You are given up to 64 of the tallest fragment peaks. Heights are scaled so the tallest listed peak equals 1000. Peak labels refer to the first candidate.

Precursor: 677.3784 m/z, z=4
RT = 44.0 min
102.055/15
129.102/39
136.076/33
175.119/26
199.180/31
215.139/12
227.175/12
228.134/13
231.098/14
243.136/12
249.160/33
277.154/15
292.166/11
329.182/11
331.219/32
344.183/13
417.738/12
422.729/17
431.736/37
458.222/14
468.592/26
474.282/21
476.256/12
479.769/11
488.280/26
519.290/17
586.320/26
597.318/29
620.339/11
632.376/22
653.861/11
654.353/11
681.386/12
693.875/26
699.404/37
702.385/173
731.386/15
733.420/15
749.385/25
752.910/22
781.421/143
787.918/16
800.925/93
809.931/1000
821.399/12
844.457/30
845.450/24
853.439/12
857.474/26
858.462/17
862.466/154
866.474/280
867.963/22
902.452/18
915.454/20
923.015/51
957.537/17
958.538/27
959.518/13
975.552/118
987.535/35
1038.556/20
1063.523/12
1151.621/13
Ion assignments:
175.119	y1
331.219	y2
476.256	y7++
597.318	y9++
653.861	y10++
702.385	y11++
468.592	y11+++
752.910	y12++
781.421	y13++
809.931	y14++
866.474	y15++
923.015	y16++
987.535	y17++
1151.621	y20++
277.154	b2
519.290	b4
632.376	b5
733.420	b6
862.466	b7
431.736	b7++
975.552	b8
488.280	b8++
1063.523	y8-NH3
693.875	y11-NH3++
800.925	y14-H2O++
857.474	y15-H2O++
844.457	b7-H2O
422.729	b7-H2O++
957.537	b8-H2O
479.769	b8-NH3++
249.160	a2
199.180	internal LI-CO
215.139	internal IT
227.175	internal LI
228.134	internal NI
231.098	internal TE
243.136	internal EL
292.166	internal YK
329.182	internal NIT
344.183	internal ITE
458.222	internal NITE
102.055	imm. E
136.076	imm. Y
Likeliest peptide: IYKNITELIGGTPLLELTNYERR, 0.99
Formula: C122H200N32O37
Bonds covered: 16 of 22
Organism: Akkermansia muciniphila
Order not shown by the fragments: I1-Y2, L15-E16, L17-E21

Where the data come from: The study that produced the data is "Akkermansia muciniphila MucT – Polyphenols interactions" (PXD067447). Sample: Akkermansia muciniphila ATCC BAA-835. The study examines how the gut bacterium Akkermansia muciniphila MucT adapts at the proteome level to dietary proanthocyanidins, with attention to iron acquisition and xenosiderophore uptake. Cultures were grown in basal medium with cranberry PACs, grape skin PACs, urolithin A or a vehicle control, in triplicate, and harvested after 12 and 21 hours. Sample details: strain: MucT (ATCC BAA-835); material: cells; medium: basal medium; treatment: vehicle control; time: 12 h. The digestion used trypsin. MS instrument: Orbitrap Exploris 480 | fragmentation: HCD.